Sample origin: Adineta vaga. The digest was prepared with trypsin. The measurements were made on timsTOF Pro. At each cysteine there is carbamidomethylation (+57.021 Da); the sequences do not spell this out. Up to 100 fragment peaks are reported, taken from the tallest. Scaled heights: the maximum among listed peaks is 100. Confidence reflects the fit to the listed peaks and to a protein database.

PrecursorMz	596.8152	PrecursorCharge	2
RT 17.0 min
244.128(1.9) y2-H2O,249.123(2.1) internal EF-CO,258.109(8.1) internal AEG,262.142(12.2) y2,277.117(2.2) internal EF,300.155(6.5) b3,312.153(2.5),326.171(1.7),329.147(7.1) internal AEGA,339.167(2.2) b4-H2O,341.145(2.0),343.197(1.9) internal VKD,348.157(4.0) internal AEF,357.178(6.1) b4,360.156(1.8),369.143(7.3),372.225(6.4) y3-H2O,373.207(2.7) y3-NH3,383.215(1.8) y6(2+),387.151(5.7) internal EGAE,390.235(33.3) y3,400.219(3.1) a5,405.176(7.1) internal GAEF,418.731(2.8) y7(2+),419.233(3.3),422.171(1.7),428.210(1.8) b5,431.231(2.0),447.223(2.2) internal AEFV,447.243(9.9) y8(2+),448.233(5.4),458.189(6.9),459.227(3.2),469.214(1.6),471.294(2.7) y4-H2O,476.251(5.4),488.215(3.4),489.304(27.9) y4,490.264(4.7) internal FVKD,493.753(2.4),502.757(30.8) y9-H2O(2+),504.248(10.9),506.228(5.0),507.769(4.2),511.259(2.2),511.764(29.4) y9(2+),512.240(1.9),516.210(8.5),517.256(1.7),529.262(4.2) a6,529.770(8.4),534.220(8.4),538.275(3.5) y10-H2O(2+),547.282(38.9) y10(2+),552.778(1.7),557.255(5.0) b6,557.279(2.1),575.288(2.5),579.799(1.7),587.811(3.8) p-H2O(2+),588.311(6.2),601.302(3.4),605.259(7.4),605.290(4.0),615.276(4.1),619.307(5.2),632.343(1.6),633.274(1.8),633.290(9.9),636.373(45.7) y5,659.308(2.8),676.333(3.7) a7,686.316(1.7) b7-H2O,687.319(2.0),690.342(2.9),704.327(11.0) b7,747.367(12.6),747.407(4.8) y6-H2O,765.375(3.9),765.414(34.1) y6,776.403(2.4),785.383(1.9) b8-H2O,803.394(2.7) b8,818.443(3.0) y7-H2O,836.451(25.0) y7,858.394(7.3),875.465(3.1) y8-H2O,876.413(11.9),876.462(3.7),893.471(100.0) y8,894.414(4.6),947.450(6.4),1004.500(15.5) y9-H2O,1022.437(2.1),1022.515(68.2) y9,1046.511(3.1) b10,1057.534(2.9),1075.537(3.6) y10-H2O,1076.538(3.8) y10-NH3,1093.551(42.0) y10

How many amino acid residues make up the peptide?
11 amino acid residues.

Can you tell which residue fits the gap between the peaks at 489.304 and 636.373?
The spacing of 147.069 matches phenylalanine (F), whose residue mass is 147.068.

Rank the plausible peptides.
- VAEGAEFVKDK - 0.99

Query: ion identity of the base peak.
m/z 893.471 is labelled y8, which refers to the last 8 residues (GAEFVKDK), charge 1+.